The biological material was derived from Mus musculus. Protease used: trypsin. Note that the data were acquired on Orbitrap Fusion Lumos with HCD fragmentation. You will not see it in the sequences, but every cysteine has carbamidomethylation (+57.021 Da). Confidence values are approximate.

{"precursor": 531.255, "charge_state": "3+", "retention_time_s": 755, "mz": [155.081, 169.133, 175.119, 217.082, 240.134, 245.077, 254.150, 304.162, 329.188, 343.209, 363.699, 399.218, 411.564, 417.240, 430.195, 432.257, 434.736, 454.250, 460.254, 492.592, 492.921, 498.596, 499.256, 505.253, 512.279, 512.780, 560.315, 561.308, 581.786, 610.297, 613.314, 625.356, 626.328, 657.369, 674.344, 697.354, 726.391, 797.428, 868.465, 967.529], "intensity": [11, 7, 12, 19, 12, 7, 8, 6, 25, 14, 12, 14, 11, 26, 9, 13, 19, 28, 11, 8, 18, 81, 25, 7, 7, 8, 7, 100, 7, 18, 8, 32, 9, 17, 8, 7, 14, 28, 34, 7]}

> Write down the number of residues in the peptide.
Its length is 14 residues.

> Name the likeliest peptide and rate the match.
1. DEKGPVAAS(ph)PQKER (confident, 99%)

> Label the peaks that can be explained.
175.119 = y1+, 304.162 = y2+, 432.257 = y3+, 560.315 = y4+, 657.369 = y5+, 329.188 = y5++, 581.786 = y10++, 610.297 = y11++, 674.344 = y12++, 245.077 = b2+, 430.195 = b4+, 697.354 = b7+, 726.391 = y6-H3PO4+, 363.699 = y6-H3PO4++, 797.428 = y7-H3PO4+, 399.218 = y7-H3PO4++, 868.465 = y8-H3PO4+, 434.736 = y8-H3PO4++, 967.529 = y9-H3PO4+, 561.308 = y11-H3PO4++, 625.356 = y12-H3PO4++, 217.082 = a2+, 498.596 = parent-H3PO4+++, 155.081 = int. GP, 254.150 = int. GPV

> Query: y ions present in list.
y1, y2, y3, y4, y5, y10, y11 and y12.

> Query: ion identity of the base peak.
m/z 561.308 is identified as y11-H3PO4++, representing the last 11 residues (GPVAASPQKER), charge 2+ after loss of phosphoric acid.